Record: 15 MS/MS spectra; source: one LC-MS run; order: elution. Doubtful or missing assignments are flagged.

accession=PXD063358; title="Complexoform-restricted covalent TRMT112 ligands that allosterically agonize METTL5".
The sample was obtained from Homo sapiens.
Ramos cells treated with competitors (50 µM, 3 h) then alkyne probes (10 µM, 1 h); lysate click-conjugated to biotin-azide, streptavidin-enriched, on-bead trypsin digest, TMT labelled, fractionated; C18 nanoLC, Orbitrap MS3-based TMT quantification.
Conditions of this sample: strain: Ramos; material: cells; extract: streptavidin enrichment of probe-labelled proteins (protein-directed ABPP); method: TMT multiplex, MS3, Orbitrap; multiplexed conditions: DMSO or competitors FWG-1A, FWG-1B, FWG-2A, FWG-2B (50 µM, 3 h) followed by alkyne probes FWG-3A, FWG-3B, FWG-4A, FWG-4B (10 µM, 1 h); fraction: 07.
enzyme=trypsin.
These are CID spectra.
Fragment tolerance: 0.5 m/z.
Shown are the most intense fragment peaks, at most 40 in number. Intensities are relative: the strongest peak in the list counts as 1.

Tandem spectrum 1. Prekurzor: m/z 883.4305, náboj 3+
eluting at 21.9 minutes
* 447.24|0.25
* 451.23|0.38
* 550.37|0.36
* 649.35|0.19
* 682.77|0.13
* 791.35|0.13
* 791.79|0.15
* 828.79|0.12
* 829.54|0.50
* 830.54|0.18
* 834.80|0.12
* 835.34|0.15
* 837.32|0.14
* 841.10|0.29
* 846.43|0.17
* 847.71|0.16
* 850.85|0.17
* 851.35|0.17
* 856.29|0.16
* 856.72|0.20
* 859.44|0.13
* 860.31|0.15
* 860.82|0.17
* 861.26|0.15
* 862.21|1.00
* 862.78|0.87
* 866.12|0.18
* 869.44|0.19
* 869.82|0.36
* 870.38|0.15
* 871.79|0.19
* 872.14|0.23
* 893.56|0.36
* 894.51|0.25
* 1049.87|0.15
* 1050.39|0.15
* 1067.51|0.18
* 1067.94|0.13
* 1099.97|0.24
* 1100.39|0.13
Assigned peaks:
447.24 y5^2
451.23 y1
550.37 y2
649.35 y3
682.77 b9^2
791.79 b11^2
834.80 b12^2
869.44 b13-18^2
893.56 y5
894.51 y5 13C
1049.87 b16^2
1067.51 y7
Interpretation: (tmtpro)-AMHQAQTM(diox)EGC(cam)SSPM(ox)VVK(tmtpro) (prob. 20%); alternatively (tmtpro)-AM(diox)HQAQTMEGC(cam)SSPM(ox)VVK(tmtpro) (prob. 15%)
Localization is not certain.

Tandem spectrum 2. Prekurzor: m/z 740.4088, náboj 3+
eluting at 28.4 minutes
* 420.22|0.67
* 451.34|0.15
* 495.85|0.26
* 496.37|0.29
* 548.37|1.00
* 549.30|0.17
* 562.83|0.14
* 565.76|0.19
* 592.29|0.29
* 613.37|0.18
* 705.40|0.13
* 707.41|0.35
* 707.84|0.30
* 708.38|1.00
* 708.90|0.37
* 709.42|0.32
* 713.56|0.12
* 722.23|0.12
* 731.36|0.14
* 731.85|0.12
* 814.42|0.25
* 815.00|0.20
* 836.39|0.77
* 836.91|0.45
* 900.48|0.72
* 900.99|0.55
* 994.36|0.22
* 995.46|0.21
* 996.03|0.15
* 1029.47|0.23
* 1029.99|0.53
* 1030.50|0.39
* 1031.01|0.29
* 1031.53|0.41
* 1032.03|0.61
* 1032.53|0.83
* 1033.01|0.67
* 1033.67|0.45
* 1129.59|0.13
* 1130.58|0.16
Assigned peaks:
420.22 b1
451.34 y1
548.37 y2
549.30 y2 13C
562.83 y5^2
592.29 b3
613.37 y6^2
705.40 b4
814.42 y9^2
836.39 b10^2
900.48 y11^2
994.36 b6
Interpretation: (tmtpro)-N(deam)GDIC(cam)ETSGK(tmtpro)PK(tmtpro) (prob. 98%)
Protein: Survival motor neuron protein (SMN1, Q16637)
Protein positions: 56-67

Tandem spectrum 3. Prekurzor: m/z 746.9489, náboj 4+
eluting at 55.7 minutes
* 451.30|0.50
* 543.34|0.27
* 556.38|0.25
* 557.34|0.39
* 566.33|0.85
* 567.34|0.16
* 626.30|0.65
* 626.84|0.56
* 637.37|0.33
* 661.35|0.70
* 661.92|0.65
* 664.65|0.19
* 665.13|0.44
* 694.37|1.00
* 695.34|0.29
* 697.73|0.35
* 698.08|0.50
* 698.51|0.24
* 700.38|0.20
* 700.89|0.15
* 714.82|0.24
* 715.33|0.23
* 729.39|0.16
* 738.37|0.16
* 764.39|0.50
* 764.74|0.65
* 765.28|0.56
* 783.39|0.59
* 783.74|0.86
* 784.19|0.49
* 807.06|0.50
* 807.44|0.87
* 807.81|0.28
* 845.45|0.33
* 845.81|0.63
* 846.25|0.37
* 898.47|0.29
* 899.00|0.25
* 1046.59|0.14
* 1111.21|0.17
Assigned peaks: no ion series assigned
Interpretation: unidentified

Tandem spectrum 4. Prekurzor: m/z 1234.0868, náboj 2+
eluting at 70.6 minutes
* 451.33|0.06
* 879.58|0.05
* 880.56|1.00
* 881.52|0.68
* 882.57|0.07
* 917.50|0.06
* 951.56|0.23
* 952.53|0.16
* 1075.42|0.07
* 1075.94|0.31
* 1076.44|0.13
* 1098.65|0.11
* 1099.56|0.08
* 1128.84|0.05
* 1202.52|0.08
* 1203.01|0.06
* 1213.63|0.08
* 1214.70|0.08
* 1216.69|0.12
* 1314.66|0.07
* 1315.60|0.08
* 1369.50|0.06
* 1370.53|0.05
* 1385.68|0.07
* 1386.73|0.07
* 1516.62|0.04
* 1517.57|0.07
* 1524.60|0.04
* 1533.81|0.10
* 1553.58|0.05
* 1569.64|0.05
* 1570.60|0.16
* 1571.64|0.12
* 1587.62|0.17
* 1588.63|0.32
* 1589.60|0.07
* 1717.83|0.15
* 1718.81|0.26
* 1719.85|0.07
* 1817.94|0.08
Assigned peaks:
451.33 y1
880.56 y5
881.52 y5 13C
917.50 b9-18
951.56 y6
952.53 y6 13C
1098.65 y7
1099.56 y7 13C
1213.63 y8
1314.66 y9
1369.50 b13
1370.53 b13 13C
1385.68 y10
1386.73 y10 13C
1516.62 b14
1569.64 b15-18
1570.60 b15-17
1571.64 b15-17 13C
1587.62 b15
1717.83 y13
Interpretation: YAAC(cam)NAVGQM(ox)ATDFAPGFQK(tmtpro) (prob. 90%)
Protein: Importin-5 (IPO5, O00410)
Protein positions: 417-436

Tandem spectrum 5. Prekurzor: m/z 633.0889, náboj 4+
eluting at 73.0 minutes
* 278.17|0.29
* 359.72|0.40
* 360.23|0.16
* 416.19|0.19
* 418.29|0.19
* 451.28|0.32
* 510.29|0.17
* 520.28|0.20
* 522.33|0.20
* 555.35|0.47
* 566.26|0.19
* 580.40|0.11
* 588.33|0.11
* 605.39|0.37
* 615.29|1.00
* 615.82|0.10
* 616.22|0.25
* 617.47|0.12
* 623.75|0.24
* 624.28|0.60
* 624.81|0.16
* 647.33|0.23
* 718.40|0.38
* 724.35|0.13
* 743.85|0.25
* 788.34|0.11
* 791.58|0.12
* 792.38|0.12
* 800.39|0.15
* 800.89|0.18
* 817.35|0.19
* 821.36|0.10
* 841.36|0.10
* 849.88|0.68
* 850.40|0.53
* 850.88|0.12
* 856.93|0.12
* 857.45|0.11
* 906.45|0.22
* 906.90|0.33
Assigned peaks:
278.17 b2^2
359.72 b3^2 or y6^2
416.19 b4^2
418.29 b1
510.29 y4
522.33 y9^2
555.35 b2
566.26 b7^2
647.33 y5
718.40 y6 or b3
743.85 b10^2
791.58 b11-18^2
800.89 b11^2
817.35 y7
821.36 y14^2
849.88 y15^2
856.93 b12^2
906.45 y16^2 or b13^2
Interpretation: (tmtpro)-IHYIGQN(deam)EPELLVAHAYTR (prob. 65%); alternatively (tmtpro)-IHYIGQ(deam)NEPELLVAHAYTR (prob. 30%)
Localization is not certain.
Protein: Heme oxygenase 2 (HMOX2, P30519)
Protein positions: 138-156

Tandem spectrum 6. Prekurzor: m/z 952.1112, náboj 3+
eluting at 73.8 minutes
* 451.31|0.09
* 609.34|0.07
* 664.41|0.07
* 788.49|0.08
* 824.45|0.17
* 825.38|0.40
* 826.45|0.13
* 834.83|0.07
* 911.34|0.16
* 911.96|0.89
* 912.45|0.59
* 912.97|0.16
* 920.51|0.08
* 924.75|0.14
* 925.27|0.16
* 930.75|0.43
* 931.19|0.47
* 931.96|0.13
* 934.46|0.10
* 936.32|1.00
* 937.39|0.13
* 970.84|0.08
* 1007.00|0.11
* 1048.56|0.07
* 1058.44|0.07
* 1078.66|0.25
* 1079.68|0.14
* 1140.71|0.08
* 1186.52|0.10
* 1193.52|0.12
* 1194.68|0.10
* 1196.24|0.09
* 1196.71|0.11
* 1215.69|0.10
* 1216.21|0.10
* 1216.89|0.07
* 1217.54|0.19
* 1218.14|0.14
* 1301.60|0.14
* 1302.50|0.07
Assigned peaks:
609.34 b8^2
824.45 y8
834.83 b12^2
911.34 y9
1007.00 b15-18^2
1058.44 y10
1186.52 y11
1216.21 b19-18^2
1217.54 b8
1301.60 y12
1302.50 y12 13C
Interpretation: (tmtpro)-AM(diox)TDTFTLQAHDQFSPFSSSSGR (prob. 35%)

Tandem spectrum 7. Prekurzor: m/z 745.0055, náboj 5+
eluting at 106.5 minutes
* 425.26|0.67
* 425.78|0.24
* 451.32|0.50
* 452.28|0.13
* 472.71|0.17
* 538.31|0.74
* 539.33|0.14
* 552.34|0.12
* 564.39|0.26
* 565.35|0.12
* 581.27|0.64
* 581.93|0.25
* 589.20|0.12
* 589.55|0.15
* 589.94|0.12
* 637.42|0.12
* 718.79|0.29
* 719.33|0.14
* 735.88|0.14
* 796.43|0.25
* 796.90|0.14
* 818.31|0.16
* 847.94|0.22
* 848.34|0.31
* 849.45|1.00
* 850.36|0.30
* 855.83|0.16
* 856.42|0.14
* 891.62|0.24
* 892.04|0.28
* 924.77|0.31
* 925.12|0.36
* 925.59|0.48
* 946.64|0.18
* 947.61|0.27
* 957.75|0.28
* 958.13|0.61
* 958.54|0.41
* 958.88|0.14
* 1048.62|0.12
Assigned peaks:
425.26 y5^2
451.32 y1
452.28 y1 13C
538.31 y2
539.33 y2 13C
637.42 y3
849.45 y5
850.36 y5 13C
891.62 b6
Interpretation: (tmtpro)-AEAVESAQAGDK(tmtpro)C(cam)DFTGTLIVVPDVSK(tmtpro) picked at isotope +1 (prob. 90%)
Protein: DNA replication licensing factor MCM6 (MCM6, Q14566)
Protein positions: 230-256

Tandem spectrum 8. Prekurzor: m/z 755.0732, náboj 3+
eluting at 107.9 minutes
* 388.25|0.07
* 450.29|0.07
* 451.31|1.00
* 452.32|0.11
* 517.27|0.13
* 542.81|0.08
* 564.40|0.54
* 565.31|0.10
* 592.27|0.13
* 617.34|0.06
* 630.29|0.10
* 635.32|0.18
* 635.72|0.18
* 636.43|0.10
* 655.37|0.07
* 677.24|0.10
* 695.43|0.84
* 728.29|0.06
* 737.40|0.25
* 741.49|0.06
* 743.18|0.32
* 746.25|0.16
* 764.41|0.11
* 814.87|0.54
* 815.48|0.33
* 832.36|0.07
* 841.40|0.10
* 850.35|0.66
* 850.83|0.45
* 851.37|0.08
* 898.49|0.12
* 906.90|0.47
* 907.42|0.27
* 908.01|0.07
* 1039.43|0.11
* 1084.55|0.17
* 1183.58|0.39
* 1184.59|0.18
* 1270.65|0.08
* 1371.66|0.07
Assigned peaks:
451.31 y1
452.32 y1 13C
542.81 b6^2
564.40 y2
565.31 y2 13C
592.27 b7^2
617.34 y3-18
635.32 y3
635.72 b8^2
677.24 b9-18^2
741.49 b10-18^2
764.41 y4
814.87 b11^2 or y12^2
841.40 b12-18^2
850.35 b12^2
898.49 b4
906.90 b13^2
1084.55 b6
1183.58 b7
1184.59 b7 13C
1270.65 b8
1371.66 b9
Interpretation: (tmtpro)-W(diox)LDFGEVSTQEALK(tmtpro) (prob. 75%)

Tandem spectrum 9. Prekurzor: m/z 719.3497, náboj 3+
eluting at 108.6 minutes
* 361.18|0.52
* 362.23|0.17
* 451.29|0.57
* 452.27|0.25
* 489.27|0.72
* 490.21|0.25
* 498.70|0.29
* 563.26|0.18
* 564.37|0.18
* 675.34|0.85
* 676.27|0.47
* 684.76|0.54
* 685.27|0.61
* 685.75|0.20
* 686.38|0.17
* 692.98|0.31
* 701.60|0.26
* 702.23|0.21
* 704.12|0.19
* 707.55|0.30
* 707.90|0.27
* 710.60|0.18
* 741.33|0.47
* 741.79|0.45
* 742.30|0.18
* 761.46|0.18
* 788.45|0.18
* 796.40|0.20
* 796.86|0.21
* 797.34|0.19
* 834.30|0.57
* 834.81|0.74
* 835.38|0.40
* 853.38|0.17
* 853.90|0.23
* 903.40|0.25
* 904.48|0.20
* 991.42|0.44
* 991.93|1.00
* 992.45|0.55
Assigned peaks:
361.18 y2
362.23 y2 13C
489.27 y3
490.21 y3 13C
563.26 b7^2
675.34 y4
676.27 y4 13C
685.27 b9^2
741.33 b10^2
788.45 y5
834.81 b11^2
903.40 y6
991.93 b13^2
Interpretation: (tmtpro)-M(diox)TDQEAIQDLWQWR (prob. 25%)

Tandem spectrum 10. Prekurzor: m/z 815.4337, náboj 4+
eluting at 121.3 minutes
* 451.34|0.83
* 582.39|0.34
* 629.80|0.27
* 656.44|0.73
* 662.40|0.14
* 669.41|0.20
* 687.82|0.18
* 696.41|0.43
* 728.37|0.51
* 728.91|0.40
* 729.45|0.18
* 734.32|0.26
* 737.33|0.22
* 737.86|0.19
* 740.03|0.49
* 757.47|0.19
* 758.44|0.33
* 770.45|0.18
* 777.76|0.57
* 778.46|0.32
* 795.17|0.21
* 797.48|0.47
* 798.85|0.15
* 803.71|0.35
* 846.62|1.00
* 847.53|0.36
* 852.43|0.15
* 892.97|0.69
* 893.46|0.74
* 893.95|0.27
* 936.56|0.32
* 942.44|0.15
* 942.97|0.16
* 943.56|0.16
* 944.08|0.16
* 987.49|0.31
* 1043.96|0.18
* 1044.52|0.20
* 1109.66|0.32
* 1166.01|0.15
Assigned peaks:
451.34 y1
582.39 y2
669.41 y3
728.37 b12-18^2 or y10^2
737.33 b12^2
770.45 y4
846.62 b5
847.53 b5 13C
852.43 b14^2
892.97 y13^2
942.97 y14^2
943.56 b6
Interpretation: (tmtpro)-SIQNVPESSGAVETVPAFQEITSMK(tmtpro) picked at isotope +1 (prob. 90%)
Protein: Nesprin-2 (SYNE2, Q8WXH0)
Protein positions: 3537-3561

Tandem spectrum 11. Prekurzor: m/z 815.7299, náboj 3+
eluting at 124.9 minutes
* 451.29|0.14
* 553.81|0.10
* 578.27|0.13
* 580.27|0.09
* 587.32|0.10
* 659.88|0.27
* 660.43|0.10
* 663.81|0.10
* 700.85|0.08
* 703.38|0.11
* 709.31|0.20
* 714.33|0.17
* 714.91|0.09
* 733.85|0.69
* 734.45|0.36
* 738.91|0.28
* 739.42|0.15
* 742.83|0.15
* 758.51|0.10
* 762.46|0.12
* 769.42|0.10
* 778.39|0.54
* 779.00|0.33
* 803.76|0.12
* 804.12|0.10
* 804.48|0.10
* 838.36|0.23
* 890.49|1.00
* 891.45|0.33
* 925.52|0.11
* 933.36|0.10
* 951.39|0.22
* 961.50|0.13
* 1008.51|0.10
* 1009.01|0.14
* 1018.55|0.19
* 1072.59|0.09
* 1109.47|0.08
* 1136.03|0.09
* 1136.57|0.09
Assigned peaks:
451.29 y3
578.27 b3
580.27 y4
659.88 b9-18^2
703.38 b10-18^2
709.31 y5
734.45 a5
738.91 b11-18^2
762.46 b5
804.48 b12^2
838.36 y6
925.52 b6
933.36 y7-18 or b14^2
951.39 y7
1072.59 b7
1109.47 y9
1136.03 b17^2
Interpretation: (tmtpro)-ATTALYFTYSALEEEM(ox)ER (prob. 99%)
Protein: Heme oxygenase 2 (HMOX2, P30519)
Protein positions: 70-87

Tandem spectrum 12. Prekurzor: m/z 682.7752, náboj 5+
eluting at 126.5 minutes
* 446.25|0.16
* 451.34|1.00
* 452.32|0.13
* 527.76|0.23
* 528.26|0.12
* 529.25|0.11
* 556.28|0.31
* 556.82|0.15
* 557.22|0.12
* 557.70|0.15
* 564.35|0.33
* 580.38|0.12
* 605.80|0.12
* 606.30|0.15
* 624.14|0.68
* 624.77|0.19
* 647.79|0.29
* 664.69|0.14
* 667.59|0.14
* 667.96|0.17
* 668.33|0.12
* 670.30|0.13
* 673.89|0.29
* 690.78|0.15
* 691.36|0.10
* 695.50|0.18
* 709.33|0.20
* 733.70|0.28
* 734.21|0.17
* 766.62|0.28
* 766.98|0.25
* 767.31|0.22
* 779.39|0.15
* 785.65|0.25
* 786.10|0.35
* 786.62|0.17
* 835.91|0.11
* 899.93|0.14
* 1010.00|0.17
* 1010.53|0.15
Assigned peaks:
451.34 y1
452.32 y1 13C
556.28 y7^2
564.35 y2
606.30 b3-18 or y8^2
624.14 b3
695.50 y3
899.93 b11^2
Interpretation: (tmtpro)-GYVK(tmtpro)DVDDGLQAAEEVGYPVMIK(tmtpro) picked at isotope +1 (prob. 99%)
Protein: Acetyl-CoA carboxylase 1 (ACACA, Q13085)
Protein positions: 289-311

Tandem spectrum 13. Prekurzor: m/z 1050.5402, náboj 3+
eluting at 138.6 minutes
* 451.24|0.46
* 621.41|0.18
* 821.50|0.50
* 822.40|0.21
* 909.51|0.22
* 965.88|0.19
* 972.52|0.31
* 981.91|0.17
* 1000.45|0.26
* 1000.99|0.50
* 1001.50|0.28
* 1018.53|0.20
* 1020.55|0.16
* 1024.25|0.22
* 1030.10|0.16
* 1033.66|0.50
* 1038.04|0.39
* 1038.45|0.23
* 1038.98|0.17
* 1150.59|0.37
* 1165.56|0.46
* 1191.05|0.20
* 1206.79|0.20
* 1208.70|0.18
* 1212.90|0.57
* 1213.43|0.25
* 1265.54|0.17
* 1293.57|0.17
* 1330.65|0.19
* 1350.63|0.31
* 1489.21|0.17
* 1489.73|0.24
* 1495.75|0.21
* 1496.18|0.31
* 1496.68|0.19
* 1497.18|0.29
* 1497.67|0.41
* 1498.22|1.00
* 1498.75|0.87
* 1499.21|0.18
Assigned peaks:
451.24 y1
621.41 y3
821.50 b4
822.40 b4 13C
909.51 y5
972.52 y14^2
1000.45 b15^2
1001.50 y15^2
1018.53 b6-18
1150.59 y7
1165.56 y18^2
1206.79 b8
1265.54 y8
1293.57 b20^2
1330.65 y21^2
1350.63 b21^2
1489.73 y10-18
Interpretation: (tmtpro)-WNTDNTLGTEIAIEDQIC(cam)QGLK(tmtpro) plus a sodium ion in place of a proton (+21.982 Da), site not determined (prob. 40%)

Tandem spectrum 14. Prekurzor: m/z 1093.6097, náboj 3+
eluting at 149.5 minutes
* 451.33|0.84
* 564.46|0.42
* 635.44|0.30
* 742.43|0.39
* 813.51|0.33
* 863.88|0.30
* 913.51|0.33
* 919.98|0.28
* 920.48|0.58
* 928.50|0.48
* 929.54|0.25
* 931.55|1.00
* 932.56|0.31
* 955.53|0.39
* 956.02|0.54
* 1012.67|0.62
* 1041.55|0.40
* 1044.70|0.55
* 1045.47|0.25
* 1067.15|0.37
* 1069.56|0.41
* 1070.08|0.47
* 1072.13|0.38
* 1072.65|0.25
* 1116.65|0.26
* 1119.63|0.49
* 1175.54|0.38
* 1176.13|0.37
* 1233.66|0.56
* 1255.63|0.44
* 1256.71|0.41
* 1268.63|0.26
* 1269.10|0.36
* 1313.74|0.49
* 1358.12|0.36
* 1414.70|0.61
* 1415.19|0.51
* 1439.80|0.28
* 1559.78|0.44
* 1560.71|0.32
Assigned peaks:
451.33 y1
742.43 y3
813.51 y4
863.88 b9^2
920.48 b10^2
928.50 y5
929.54 y5 13C
956.02 b11^2
1041.55 y6
1070.08 b13^2
1175.54 b15^2
1233.66 b16^2
1255.63 y8
1256.71 y8 13C
1269.10 b17^2
1414.70 b19^2
1439.80 y10
Interpretation: (tmtpro)-M(ox)K(tmtpro)ELEENLNIAIDVIDAYQK(tmtpro) picked at isotope +1 (prob. 65%); alternatively (tmtpro)-M(ox)K(tmtpro)ELEEN(deam)LNIAIDVIDAYQK(tmtpro) (prob. 20%); alternatively (tmtpro)-M(ox)K(tmtpro)ELEENLN(deam)IAIDVIDAYQK(tmtpro) (prob. 15%)
A deamidated peptide is hard to tell from a heavier isotope of the unmodified one.
Protein: Ataxin-10 (ATXN10, Q9UBB4)
Protein positions: 190-209

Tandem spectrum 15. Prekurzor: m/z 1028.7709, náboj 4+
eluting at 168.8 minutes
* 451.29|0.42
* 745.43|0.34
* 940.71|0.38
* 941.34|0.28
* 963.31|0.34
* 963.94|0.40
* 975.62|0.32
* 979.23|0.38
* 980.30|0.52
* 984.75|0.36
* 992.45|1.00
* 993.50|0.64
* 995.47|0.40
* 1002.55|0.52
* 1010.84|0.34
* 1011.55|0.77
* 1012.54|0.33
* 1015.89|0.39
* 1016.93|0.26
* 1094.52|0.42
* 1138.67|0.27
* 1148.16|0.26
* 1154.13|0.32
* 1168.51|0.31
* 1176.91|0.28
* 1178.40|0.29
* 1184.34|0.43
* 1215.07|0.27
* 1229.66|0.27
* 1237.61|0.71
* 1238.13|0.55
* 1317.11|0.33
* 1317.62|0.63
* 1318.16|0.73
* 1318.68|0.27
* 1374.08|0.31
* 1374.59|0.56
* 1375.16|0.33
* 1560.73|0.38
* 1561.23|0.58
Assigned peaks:
745.43 b4
992.45 b6
993.50 b6 13C
1237.61 y23^2
1317.62 y24^2
1374.08 y25^2
1560.73 y15
Interpretation: (tmtpro)-AQQISC(cam)PLYLC(cam)PMLEALEEGGPPLTLGLEGEHQR picked at isotope +1 (prob. 55%)